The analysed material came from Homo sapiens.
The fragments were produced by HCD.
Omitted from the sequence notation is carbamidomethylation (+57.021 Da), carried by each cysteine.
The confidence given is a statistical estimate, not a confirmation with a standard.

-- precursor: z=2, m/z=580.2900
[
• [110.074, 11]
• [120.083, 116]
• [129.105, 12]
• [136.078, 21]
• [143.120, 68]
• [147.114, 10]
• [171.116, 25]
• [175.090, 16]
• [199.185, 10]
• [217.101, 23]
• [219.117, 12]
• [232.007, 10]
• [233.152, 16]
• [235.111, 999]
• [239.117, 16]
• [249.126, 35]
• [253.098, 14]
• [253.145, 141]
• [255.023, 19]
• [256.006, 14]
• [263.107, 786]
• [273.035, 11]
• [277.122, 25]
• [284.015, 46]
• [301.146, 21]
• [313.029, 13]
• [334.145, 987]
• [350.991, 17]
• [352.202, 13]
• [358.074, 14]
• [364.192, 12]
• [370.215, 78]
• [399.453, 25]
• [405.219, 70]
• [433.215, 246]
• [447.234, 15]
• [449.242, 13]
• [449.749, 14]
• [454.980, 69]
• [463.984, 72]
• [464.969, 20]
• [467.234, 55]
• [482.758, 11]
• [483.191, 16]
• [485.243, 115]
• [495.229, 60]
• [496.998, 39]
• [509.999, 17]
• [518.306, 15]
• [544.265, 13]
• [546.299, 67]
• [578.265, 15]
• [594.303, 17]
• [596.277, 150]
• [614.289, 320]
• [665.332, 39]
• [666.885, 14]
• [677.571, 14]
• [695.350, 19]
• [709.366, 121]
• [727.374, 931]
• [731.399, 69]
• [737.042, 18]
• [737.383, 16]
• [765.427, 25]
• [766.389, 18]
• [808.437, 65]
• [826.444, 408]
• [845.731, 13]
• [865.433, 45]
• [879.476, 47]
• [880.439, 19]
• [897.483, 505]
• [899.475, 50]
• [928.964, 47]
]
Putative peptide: DFAVLEDHTL, probability 99%
Calculated monoisotopic mass: 1158.5557 Da
From protein: Coiled-coil domain-containing protein 50 (CCDC50, Q8IVM0)
Location: 20-29
Organism: Homo sapiens
Observed mass: 1158.565 Da
Fragment annotation: imm H 110.074; imm F 120.083; internal AV-CO 143.120; internal AV 171.116; internal FA 219.117; y2 233.152; a2 235.111; internal HT 239.117; internal DH 253.098; b2 263.107; b3 334.145; y3-H2O 352.202; y6(2+) 364.192; y3 370.215; a4 405.219; b4 433.215; y8(2+) 449.242; y4-H2O 467.234; internal EDHT 483.191; y4 485.243; internal LEDH 495.229; a5 518.306; b5 546.299; y5-H2O 596.277; y5 614.289; y6-H2O 709.366; y6 727.374; y7-H2O 808.437; y7 826.444; y8-H2O 879.476; y8 897.483